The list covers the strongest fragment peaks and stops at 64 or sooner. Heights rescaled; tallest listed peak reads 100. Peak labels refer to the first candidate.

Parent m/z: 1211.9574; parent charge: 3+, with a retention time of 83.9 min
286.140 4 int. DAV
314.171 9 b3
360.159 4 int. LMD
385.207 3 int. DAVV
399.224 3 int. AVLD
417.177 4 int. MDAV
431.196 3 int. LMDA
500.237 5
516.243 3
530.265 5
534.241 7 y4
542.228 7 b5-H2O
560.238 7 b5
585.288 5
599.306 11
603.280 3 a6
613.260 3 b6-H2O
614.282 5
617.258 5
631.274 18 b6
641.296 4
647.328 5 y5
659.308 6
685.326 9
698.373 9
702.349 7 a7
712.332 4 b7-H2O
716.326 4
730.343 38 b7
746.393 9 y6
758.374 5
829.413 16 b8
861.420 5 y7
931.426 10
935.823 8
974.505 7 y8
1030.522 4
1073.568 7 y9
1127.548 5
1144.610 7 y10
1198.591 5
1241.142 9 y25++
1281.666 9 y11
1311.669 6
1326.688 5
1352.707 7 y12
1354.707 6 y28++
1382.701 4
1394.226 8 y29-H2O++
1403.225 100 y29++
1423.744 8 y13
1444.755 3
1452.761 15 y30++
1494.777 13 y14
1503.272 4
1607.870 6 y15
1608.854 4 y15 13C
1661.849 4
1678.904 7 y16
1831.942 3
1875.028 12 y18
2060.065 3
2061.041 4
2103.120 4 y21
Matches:
- AELMDAVVPGGLGGTYGGNPVAIAAAHAVLDVIEEEK: secure, 99%
Mods: none | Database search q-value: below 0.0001 | Taxon: Photorhabdus laumondii | Precursor neutral mass: 3632.850 Da

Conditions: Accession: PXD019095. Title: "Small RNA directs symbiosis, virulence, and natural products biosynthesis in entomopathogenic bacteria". Material from Photorhabdus laumondii was analysed. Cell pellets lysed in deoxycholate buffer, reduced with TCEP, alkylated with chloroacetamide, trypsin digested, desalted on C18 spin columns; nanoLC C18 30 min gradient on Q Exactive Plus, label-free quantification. Peptides were generated by digestion with trypsin.